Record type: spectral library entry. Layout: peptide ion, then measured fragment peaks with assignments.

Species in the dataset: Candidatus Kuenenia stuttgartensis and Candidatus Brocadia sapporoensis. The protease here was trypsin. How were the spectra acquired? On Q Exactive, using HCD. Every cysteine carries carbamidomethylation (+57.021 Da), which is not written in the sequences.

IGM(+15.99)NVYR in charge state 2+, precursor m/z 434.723
86.0974 / 100 (imm(L/I)), 70.0662 / 33, 129.1029 / 23, 84.0818 / 19, 72.0818 / 16 (imm(V)), 691.3552 / 16 (y(6)-CH4SO), 175.1198 / 13 (y(1)), 147.1134 / 11, 235.0946 / 10, 130.0870 / 10,
185.1657 / 9, 120.0815 / 8, 287.1514 / 8, 551.2972 / 7 (y(4)), 110.0721 / 7, 572.2968 / 6, 338.1843 / 6 (y(2)), 233.0905 / 6, 171.1135 / 6 (b(2)), 115.0874 / 6,
69.0709 / 5, 755.3533 / 5 (y(6)), 84.0454 / 5, 304.1790 / 4, 136.0763 / 4 (imm(Y)), 200.1270 / 4, 226.1191 / 4, 634.3318 / 4 (y(5)-CH4SO), 270.6487 / 4, 102.0558 / 3,
258.1454 / 3, 215.1398 / 3, 269.1252 / 3, 104.0536 / 3 (imm(M)), 87.0563 / 3 (imm(N)), 85.0117 / 3, 143.1185 / 3 (a(2)), 519.2809 / 3, 124.0400 / 3, 172.1080 / 3,
74.0611 / 3, 354.1793 / 3, 346.1806 / 3, 101.0719 / 2, 364.7017 / 2, 201.1234 / 2, 123.0813 / 2, 158.0927 / 2 (y(1)-NH3), 229.1194 / 2, 486.2580 / 2,
527.2760 / 2, 70.0297 / 2, 276.1551 / 2 (y(4)++), 321.1579 / 2 (y(2)-NH3), 235.0604 / 2, 98.9849 / 2, 544.3041 / 2, 111.0449 / 2, 213.1595 / 2, 458.2552 / 2,
240.1354 / 2, 118.9991 / 2, 647.3767 / 2, 218.1509 / 2
Assignment confidence: 99%

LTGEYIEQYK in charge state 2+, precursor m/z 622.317
86.0974 / 100 (imm(L/I)), 129.1030 / 60 (y(1)-H2O), 136.0763 / 42 (imm(Y)), 110.0721 / 35, 187.1450 / 28 (a(2)), 120.0815 / 28, 147.1134 / 24 (y(1)), 102.0560 / 18 (imm(E)), 173.1292 / 18, 127.0873 / 17,
215.1398 / 15 (b(2)), 175.1199 / 15, 130.0868 / 15 (y(1)-NH3), 175.0908 / 15, 181.1343 / 13, 142.1235 / 13, 153.1393 / 13, 209.1291 / 12, 225.0998 / 11, 101.0718 / 11 (imm(Q)),
201.1240 / 11, 104.0538 / 11, 567.2800 / 8 (y(4)), 87.0563 / 8, 173.0927 / 8, 310.1773 / 7 (y(2)), 141.1025 / 7, 1029.4940 / 7 (y(8)), 159.0770 / 7, 169.1343 / 7,
197.1296 / 7 (b(2)-H2O), 228.1353 / 7, 169.0979 / 6, 843.4350 / 6 (y(6)), 258.1458 / 6, 350.1353 / 6 (GEY internal), 254.1520 / 6 (b(3)-H2O), 249.1604 / 6, 1018.4739 / 6, 171.1137 / 6,
143.1189 / 6, 134.9941 / 5, 504.2454 / 5, 149.0099 / 5, 557.2979 / 5, 288.1198 / 5 (TGE internal), 407.2296 / 5, 152.1076 / 5, 680.3630 / 5 (y(5)), 227.1040 / 5,
273.0740 / 5, 240.1355 / 5, 145.0980 / 5, 88.0402 / 5, 185.0937 / 5, 113.1082 / 5, 199.1817 / 5, 438.2359 / 4 (y(3)), 243.1356 / 4, 159.1137 / 4,
187.0726 / 4, 159.0926 / 4, 198.0887 / 4, 213.0880 / 4
Assignment confidence: 99%